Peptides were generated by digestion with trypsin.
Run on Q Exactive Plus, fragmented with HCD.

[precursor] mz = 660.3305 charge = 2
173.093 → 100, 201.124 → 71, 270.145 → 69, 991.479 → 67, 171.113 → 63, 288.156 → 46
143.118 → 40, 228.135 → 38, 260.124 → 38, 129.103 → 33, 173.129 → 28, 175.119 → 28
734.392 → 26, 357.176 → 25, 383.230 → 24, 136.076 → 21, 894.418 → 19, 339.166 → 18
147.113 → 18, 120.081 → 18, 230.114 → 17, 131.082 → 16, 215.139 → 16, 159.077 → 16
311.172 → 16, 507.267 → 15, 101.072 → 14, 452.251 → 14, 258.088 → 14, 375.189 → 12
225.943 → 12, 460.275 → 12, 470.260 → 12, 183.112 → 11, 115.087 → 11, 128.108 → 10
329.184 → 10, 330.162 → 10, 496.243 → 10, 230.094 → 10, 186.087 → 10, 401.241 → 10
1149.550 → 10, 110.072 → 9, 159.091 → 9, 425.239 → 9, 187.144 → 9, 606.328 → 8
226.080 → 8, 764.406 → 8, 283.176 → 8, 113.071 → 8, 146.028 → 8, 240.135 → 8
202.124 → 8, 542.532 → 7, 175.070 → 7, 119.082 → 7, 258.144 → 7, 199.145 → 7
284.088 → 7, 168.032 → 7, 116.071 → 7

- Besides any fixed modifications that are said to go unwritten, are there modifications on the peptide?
  Yes. Reportable: carbamidomethylation on C6.

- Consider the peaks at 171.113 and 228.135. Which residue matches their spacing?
  Observed difference: 57.022. Matching residue: glycine (G). Residue mass: 57.021.

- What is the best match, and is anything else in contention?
  VAGTPC[Carbamidomethyl]GAVFGQR (99%)

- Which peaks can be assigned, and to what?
  101.072 immonium Q, 120.081 immonium F, 143.118 a2, 171.113 b2, 175.119 y1, 228.135 b3, 230.114 internal-AGT, 311.172 b4-H2O, 329.184 b4, 496.243 y9 2+, 507.267 y4, 734.392 y7, 894.418 y8, 991.479 y9, 1149.550 y11

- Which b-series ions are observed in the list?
  b2, b3 and b4.

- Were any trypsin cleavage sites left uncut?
  No.

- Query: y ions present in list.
  y1, y4, y7, y8, y9 and y11.